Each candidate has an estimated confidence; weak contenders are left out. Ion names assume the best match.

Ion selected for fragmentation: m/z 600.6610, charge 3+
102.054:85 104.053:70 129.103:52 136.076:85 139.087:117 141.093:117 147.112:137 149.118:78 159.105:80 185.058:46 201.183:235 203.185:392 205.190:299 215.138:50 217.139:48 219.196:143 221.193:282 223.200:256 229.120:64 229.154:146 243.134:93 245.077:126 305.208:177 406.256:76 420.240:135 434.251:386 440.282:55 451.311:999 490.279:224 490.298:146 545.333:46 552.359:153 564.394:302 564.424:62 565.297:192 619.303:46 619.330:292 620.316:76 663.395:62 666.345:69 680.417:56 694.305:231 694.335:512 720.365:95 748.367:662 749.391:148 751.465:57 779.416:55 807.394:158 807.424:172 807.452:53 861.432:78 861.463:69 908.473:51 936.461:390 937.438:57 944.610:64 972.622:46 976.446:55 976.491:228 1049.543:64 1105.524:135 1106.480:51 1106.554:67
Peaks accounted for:
451.311 → y(1) +K[+304.2054]
552.359 → y(2) +T
680.417 → y(3) +Q
751.465 → y(4) +A
434.251 → b(1) +[+304.2054]-E
565.297 → b(2) +M
694.335 → b(3) +E
807.424 → b(4) +L
936.461 → b(5) +E
1049.543 → b(6) +L
663.395 → y(3)-17
545.333 → y(7)-17(2+)
406.256 → a(1)
666.345 → a(3)
102.054 → immonium E
104.053 → immonium M
Sequence: [+304.2054]-EMELELAQTK[+304.2054] 0.90
PTMs: an iTRAQ 8-plex tag on the N-terminus and an iTRAQ 8-plex tag on K10; Molecular formula: C64[13C]14H134N18[15N]2O25S; Calculated monoisotopic mass: 1798.9960 Da; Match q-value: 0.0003; Taxon: Felis catus; Residues the ladder does not order: none

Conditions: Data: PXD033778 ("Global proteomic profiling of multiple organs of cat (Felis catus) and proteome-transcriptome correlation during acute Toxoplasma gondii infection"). The sample analysed here came from Felis catus. Sample details: time: 7 days post-infection. The peptides result from digestion with trypsin. Recorded on TripleTOF 5600.